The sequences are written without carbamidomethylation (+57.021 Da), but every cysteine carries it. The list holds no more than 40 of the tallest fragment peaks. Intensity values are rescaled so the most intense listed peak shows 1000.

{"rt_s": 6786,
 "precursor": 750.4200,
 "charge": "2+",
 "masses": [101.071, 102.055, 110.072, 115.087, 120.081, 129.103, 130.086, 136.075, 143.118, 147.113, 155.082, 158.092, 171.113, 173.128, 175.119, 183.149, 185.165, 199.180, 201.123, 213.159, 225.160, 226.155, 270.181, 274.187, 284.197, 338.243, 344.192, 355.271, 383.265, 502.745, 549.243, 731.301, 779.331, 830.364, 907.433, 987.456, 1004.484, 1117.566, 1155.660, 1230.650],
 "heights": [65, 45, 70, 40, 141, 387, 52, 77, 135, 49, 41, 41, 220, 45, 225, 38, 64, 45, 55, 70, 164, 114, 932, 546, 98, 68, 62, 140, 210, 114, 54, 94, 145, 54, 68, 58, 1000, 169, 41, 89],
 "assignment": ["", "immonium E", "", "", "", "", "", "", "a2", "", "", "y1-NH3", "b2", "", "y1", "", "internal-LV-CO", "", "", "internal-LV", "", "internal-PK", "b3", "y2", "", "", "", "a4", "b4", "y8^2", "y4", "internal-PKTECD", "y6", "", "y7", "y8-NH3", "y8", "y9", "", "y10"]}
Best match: GLVLLPKTECDVR (prob. 99%)
Explained intensity: 74%; Organism: Homo sapiens; Observed mass: 1498.825 Da

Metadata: Sample source (organism): Homo sapiens. Sample details: material: peripheral blood mononuclear cells; treatment: untreated control; extract: nuclear proteins; method: Q Exactive LC-MS/MS. Enzyme: trypsin. Peptides were fragmented with HCD.